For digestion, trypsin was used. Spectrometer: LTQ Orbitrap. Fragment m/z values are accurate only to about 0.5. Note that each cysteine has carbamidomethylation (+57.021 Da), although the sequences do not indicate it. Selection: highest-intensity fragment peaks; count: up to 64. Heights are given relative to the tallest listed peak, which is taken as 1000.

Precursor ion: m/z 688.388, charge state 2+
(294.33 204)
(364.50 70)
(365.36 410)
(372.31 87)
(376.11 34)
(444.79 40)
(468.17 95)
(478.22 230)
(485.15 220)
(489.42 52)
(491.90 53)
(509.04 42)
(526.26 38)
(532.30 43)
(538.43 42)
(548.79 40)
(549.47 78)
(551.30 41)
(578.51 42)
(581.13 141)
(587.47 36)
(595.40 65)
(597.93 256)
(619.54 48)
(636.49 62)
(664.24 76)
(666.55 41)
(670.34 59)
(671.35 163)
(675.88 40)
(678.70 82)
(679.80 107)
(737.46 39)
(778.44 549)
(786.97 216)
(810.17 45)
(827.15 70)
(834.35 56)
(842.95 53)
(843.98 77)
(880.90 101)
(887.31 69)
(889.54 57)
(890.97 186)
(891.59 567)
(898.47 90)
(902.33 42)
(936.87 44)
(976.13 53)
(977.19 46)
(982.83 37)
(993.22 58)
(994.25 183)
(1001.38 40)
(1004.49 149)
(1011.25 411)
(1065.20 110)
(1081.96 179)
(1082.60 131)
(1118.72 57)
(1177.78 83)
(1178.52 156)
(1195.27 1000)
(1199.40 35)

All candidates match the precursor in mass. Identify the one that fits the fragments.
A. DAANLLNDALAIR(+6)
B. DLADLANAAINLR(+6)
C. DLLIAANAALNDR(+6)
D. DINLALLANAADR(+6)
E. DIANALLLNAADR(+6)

(A)
Matched fragment ions of the b and y series: 18 for A, 4 for B, 2 for C, 1 for D and 6 for E.

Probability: 99%
Explained peaks:
- 294.33: y2
- 365.36: y3
- 372.31: b4
- 468.17: b5-NH3
- 478.22: y4
- 485.15: b5
- 532.30: y5-NH3
- 549.47: y5
- 595.40: y11 2+
- 778.44: y7
- 891.59: y8
- 898.47: b9
- 1004.49: y9
- 1011.25: b10
- 1082.60: b11
- 1118.72: y10
- 1177.78: b12-H2O
- 1178.52: b12-NH3